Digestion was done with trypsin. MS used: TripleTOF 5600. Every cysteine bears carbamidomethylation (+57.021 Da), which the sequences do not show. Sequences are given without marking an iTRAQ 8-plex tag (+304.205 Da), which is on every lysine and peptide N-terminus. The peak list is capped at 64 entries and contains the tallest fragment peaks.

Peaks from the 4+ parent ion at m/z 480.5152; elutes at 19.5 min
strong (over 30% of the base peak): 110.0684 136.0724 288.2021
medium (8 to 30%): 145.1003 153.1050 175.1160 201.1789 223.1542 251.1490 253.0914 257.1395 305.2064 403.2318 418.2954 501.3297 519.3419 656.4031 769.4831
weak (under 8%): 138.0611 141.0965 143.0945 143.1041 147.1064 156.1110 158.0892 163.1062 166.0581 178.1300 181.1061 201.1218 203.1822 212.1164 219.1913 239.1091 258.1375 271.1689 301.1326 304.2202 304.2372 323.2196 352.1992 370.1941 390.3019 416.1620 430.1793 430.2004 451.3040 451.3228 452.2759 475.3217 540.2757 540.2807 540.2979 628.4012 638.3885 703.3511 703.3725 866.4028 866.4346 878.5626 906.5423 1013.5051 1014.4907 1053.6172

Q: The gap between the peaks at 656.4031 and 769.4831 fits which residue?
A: Observed 113.0800, residue mass 113.0841, matched to leucine or isoleucine (L/I).

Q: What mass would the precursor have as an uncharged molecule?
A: 1918.032 Da, the result of (m/z minus 1.00728) times 4.

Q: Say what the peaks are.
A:
ion	m/z
y1	175.1160
y2	288.2021
y3	403.2318
y4	540.2807
y5	703.3511
y6	866.4028
b1	418.2954
b2	519.3419
b3	656.4031
b4	769.4831
b5	906.5423
b6	1053.6172
b2-H2O	501.3297
b3-H2O	638.3885
a1	390.3019
a3	628.4012
internal-HL-CO	223.1542
internal-HL	251.1490
internal-HD	253.0914
internal-THL	352.1992
immonium H	110.0684

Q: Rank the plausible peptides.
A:
* LTHLHFYYHDIR 99%